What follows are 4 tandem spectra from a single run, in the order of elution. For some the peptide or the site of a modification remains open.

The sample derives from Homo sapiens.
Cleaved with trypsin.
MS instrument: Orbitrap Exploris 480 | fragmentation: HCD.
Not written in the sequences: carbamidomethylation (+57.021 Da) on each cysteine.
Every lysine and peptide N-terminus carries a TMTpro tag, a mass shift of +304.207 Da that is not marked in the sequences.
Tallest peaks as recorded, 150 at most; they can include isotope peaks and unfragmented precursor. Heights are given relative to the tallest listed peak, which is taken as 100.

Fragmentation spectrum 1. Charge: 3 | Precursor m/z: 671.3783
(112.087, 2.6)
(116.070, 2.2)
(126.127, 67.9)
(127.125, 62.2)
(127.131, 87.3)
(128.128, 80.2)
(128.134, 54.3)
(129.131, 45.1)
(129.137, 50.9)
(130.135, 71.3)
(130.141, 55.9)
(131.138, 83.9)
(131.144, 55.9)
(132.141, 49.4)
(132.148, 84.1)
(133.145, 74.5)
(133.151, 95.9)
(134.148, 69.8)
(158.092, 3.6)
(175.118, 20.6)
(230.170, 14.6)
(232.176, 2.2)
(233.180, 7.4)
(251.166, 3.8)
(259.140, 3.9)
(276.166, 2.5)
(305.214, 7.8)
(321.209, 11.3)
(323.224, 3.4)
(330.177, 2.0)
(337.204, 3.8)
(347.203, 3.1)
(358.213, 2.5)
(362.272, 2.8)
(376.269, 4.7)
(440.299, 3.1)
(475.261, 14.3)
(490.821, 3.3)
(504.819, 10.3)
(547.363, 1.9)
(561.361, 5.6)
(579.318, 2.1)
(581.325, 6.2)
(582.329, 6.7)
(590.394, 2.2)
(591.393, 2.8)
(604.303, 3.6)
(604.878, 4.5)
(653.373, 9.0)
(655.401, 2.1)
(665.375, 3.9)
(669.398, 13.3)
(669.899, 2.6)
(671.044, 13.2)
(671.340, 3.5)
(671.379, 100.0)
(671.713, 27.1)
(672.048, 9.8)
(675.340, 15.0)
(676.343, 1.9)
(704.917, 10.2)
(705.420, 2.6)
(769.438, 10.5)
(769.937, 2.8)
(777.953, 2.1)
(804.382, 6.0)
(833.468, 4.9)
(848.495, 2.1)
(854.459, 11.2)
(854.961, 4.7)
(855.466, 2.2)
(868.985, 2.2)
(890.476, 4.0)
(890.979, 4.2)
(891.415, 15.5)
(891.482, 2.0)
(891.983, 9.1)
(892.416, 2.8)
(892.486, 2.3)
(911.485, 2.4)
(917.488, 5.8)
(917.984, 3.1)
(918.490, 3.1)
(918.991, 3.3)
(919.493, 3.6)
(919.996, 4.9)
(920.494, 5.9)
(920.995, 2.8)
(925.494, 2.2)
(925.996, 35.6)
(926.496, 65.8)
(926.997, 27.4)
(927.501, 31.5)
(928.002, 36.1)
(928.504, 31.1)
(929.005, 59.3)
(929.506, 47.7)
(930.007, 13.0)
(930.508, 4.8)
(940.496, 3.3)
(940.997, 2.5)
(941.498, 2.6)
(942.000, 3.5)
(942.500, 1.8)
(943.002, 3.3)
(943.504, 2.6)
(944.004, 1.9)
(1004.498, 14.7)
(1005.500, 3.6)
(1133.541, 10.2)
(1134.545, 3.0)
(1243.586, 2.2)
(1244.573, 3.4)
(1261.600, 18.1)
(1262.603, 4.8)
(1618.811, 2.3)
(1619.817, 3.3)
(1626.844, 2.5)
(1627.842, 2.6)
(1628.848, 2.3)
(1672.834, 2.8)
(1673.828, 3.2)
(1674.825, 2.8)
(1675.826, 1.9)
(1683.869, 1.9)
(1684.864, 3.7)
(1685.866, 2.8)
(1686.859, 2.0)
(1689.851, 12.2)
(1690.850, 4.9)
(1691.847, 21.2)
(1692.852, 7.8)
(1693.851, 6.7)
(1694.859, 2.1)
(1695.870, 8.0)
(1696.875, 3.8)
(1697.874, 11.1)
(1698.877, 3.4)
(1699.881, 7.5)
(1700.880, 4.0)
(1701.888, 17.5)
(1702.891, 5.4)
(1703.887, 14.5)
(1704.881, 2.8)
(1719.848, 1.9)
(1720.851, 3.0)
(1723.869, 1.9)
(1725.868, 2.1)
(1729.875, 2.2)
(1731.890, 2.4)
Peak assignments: none made
Putative peptide: no confident match

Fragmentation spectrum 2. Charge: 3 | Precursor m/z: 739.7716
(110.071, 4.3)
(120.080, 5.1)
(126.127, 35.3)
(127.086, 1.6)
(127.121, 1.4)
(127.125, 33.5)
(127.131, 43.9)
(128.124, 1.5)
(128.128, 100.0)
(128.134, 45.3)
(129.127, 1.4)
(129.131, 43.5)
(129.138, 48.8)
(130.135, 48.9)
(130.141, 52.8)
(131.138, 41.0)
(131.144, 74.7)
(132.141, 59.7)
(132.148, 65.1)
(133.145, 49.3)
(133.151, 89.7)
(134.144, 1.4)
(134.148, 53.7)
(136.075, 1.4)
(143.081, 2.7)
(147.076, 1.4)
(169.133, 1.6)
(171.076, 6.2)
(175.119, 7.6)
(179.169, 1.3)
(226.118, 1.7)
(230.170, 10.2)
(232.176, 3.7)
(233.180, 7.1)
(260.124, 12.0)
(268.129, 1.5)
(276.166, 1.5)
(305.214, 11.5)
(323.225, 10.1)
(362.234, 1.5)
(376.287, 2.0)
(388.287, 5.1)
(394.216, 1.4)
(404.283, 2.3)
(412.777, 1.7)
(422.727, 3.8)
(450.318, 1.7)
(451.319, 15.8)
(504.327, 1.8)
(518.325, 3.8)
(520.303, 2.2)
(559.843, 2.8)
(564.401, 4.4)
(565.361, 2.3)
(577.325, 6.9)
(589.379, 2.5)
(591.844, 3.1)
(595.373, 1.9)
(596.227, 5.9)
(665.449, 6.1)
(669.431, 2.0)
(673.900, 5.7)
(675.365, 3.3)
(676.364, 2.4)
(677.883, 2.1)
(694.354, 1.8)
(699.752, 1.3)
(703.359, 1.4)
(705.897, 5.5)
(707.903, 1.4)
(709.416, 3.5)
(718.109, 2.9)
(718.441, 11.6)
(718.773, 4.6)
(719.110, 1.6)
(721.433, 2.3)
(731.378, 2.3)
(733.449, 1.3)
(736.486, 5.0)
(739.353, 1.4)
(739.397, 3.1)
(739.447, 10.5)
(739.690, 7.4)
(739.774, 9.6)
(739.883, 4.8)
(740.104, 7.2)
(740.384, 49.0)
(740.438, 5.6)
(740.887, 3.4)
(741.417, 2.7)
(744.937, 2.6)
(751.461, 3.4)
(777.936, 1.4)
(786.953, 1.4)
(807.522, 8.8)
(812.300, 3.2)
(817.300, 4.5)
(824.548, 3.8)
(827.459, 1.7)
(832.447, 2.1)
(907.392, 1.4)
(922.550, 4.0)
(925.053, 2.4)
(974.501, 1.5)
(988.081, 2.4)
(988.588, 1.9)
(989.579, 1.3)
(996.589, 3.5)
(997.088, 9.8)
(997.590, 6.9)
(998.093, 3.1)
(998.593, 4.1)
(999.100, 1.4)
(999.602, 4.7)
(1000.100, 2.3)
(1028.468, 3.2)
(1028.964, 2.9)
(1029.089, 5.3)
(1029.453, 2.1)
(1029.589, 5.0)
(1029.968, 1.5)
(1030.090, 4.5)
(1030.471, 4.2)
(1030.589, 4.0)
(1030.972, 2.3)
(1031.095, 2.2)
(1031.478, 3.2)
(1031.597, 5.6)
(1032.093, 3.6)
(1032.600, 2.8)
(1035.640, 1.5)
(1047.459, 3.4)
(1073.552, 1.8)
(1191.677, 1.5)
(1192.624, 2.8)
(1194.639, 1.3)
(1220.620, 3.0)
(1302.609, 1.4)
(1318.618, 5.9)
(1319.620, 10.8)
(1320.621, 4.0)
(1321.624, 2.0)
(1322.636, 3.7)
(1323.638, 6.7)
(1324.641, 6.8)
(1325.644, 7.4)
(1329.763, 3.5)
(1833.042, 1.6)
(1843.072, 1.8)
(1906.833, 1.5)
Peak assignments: [(126.127, "reporter"), (127.121, "reporter"), (127.125, "reporter"), (127.131, "reporter"), (128.124, "reporter"), (128.128, "reporter"), (128.134, "reporter"), (129.127, "reporter"), (129.131, "reporter"), (129.138, "reporter"), (130.135, "reporter"), (130.141, "reporter"), (131.138, "reporter"), (131.144, "reporter"), (132.141, "reporter"), (132.148, "reporter"), (133.145, "reporter"), (133.151, "reporter"), (134.144, "reporter"), (134.148, "reporter"), (305.214, "cleaved tag"), (412.777, "b2^2+"), (451.319, "y1"), (518.325, "y7^2+"), (564.401, "y2"), (591.844, "b5^2+"), (665.449, "y3"), (705.897, "b7^2+"), (736.486, "y4"), (739.774, "precursor^3+"), (740.104, "precursor^3+ iso1"), (740.438, "precursor^3+ iso2"), (741.417, "b8^2+"), (807.522, "y5"), (824.548, "b2"), (827.459, "b10^2+"), (922.550, "y6"), (1035.640, "y7")]
Putative peptide: SKP(+15.99)NMIDAATLK 0.70 or SKPNM(+15.99)IDAATLK 0.30
Protein match: Fibrinogen gamma chain (FGG, P02679)

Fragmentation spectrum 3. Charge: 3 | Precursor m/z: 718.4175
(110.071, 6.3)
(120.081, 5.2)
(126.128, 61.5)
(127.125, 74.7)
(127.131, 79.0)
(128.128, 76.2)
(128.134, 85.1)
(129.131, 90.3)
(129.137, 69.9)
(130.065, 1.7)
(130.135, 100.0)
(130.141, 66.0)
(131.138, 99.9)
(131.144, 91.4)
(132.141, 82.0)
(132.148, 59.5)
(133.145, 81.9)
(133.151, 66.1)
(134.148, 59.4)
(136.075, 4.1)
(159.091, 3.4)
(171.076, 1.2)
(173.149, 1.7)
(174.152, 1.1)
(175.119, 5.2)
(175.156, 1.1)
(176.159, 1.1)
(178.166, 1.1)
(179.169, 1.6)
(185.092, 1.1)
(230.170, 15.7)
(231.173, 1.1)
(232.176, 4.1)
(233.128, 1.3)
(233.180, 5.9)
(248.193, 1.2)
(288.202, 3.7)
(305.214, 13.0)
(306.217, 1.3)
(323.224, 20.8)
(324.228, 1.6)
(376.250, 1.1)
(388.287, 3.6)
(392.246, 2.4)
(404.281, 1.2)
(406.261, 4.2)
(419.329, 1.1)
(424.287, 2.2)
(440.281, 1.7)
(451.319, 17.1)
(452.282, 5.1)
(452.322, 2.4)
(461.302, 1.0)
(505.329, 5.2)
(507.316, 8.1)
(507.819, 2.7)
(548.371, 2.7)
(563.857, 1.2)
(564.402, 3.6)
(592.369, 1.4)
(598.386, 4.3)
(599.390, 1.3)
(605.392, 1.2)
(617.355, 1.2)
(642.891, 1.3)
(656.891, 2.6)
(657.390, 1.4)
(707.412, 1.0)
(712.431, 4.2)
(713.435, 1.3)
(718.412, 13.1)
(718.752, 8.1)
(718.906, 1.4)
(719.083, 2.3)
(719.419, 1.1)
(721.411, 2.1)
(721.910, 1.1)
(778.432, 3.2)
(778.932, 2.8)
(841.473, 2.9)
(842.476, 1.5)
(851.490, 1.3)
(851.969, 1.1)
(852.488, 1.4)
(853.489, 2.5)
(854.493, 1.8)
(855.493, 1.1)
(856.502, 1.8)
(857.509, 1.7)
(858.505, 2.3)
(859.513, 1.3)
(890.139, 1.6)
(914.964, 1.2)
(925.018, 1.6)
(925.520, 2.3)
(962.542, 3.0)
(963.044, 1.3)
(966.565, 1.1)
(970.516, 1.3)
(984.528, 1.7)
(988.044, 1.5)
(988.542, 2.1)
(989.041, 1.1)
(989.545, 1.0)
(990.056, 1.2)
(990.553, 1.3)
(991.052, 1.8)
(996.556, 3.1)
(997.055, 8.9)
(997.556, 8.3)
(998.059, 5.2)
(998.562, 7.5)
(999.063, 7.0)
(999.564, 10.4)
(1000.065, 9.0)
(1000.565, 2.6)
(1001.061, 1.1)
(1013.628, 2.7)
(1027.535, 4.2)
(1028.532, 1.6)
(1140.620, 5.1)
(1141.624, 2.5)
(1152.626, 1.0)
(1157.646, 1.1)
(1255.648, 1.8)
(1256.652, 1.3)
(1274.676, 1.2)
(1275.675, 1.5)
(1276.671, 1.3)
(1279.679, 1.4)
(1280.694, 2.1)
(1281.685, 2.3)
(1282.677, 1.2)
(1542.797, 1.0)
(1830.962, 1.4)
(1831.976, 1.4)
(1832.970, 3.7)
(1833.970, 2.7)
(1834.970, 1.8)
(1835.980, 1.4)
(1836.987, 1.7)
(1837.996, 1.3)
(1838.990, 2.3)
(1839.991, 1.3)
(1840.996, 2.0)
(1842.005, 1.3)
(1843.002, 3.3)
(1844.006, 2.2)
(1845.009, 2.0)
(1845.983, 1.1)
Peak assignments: none made
Putative peptide: not identified

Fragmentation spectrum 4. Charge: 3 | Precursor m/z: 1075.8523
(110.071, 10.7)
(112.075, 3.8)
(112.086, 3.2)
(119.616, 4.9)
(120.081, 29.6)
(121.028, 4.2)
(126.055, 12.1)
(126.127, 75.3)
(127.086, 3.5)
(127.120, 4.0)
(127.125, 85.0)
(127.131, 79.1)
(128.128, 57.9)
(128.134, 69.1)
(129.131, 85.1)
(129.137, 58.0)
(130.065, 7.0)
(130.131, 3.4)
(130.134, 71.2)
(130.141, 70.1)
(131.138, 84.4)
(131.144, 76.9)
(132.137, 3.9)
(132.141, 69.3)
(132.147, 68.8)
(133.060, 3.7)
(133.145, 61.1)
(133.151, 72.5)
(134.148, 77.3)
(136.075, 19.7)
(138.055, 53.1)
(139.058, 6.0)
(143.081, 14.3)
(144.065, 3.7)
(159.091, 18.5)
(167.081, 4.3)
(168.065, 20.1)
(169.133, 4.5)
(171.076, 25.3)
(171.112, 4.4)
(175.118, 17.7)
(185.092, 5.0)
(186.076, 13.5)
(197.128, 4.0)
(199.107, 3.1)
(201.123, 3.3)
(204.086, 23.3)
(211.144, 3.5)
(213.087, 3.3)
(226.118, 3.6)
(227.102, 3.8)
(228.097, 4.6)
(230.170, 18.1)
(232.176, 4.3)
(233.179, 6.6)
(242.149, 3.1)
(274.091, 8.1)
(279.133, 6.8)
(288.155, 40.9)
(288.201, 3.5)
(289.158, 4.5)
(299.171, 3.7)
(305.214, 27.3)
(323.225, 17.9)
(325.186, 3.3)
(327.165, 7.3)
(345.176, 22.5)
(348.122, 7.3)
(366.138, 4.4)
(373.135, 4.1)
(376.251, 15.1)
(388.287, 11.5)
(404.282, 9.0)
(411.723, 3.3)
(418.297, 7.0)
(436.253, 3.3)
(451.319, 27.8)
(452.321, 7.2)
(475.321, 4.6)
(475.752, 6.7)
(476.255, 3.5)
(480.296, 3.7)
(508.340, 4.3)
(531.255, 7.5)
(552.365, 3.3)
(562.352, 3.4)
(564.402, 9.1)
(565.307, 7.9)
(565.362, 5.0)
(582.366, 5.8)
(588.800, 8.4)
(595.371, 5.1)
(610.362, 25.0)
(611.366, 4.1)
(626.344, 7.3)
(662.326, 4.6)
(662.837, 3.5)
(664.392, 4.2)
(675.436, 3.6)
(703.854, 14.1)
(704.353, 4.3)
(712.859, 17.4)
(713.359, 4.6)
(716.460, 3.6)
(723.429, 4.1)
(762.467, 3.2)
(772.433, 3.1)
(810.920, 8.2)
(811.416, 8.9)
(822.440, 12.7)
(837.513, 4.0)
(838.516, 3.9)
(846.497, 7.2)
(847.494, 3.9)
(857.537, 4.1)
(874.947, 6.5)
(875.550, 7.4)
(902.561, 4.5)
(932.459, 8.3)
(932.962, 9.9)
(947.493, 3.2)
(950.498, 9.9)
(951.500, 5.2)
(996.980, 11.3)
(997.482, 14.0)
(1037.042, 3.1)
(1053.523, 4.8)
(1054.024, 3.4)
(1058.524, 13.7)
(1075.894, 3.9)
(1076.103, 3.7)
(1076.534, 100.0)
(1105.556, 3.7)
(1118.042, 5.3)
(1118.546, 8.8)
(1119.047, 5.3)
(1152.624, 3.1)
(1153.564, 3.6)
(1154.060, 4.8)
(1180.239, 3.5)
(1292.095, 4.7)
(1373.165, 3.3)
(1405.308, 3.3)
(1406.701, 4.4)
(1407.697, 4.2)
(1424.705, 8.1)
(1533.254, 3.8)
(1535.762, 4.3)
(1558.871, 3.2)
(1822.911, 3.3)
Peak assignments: [(110.071, "Imm-H"), (120.081, "Imm-F"), (126.127, "reporter"), (127.120, "reporter"), (127.125, "reporter"), (127.131, "reporter"), (128.128, "reporter"), (128.134, "reporter"), (129.131, "reporter"), (129.137, "reporter"), (130.131, "reporter"), (130.134, "reporter"), (130.141, "reporter"), (131.138, "reporter"), (131.144, "reporter"), (132.137, "reporter"), (132.141, "reporter"), (132.147, "reporter"), (133.145, "reporter"), (133.151, "reporter"), (134.148, "reporter"), (159.091, "Imm-W"), (228.097, "int GP(+15.99)G"), (288.155, "y3"), (289.158, "y3 iso1"), (305.214, "cleaved tag"), (325.186, "int PVQ"), (327.165, "y4-H2O"), (345.176, "y4"), (348.122, "int EAM(+15.99)"), (373.135, "int QDE"), (376.251, "b1"), (411.723, "b5^2+"), (475.752, "b6^2+"), (476.255, "b6^2+ iso1"), (531.255, "y5"), (582.366, "a3"), (588.800, "b8^2+"), (610.362, "b3"), (611.366, "b3 iso1"), (703.854, "b10-H2O^2+"), (704.353, "b10-H2O^2+ iso1"), (712.859, "b10^2+"), (713.359, "b10^2+ iso1"), (810.920, "b12^2+"), (811.416, "b12^2+ iso1"), (822.440, "b5"), (874.947, "b13^2+"), (932.459, "b14^2+"), (932.962, "b14^2+ iso1"), (950.498, "b6"), (951.500, "b6 iso1"), (996.980, "b15^2+"), (997.482, "b15^2+ iso1"), (1053.523, "b16^2+"), (1054.024, "b16^2+ iso1"), (1118.042, "b17^2+"), (1118.546, "b17^2+ iso1"), (1119.047, "b17^2+ iso2"), (1153.564, "b18^2+"), (1154.060, "b18^2+ iso1"), (1406.701, "b10-H2O"), (1407.697, "b10-H2O iso1"), (1424.705, "b10")]
Putative peptide: APHPDQPEFTPVQDELEAM(+15.99)ELWGP(+15.99)GV 0.70